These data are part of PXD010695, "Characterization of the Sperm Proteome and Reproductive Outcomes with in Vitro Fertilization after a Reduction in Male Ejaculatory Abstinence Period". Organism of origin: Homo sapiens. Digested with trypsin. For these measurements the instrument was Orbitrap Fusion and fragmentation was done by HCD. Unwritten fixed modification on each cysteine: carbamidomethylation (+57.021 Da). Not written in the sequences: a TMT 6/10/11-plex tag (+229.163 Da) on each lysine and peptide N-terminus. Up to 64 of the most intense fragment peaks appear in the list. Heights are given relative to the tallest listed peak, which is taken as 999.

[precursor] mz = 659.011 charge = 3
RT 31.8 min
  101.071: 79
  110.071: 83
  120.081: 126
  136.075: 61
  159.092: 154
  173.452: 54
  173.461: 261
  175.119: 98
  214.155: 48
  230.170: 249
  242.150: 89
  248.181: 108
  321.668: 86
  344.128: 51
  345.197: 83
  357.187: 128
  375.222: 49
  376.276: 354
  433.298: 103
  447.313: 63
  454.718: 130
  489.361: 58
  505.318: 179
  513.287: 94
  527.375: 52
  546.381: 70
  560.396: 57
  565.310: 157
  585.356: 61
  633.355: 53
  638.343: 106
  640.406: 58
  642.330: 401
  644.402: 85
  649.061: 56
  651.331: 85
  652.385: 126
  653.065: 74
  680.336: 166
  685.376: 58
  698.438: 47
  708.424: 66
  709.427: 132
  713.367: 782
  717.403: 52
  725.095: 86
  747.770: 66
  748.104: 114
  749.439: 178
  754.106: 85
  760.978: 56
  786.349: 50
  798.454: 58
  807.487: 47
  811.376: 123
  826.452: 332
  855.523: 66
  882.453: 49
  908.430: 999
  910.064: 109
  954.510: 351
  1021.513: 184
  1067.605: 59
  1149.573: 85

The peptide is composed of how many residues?
Residues: 15.

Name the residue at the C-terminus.
Arginine (R).

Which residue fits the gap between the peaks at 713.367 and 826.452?
Observed difference: 113.085. Matching residue: leucine or isoleucine (L/I). Residue mass: 113.084.

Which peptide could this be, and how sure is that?
DPAEALQLPMDYVQR
ID confidence: 0.99

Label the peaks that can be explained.
175.119 -> y1, 565.310 -> y4, 680.336 -> y5, 811.376 -> y6, 908.430 -> y7, 454.718 -> y7++, 1021.513 -> y8, 1149.573 -> y9, 345.197 -> b1, 513.287 -> b3, 642.330 -> b4, 713.367 -> b5, 826.452 -> b6, 954.510 -> b7, 685.376 -> a5, 798.454 -> a6, 214.155 -> int(LQ-CO), 242.150 -> int(LQ), 344.128 -> int(PMD), 101.071 -> immonium Q, 136.075 -> immonium Y, 230.170 -> intact tag

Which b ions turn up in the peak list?
b1, b3, b4, b5, b6 and b7.

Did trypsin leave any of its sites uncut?
The peptide contains none.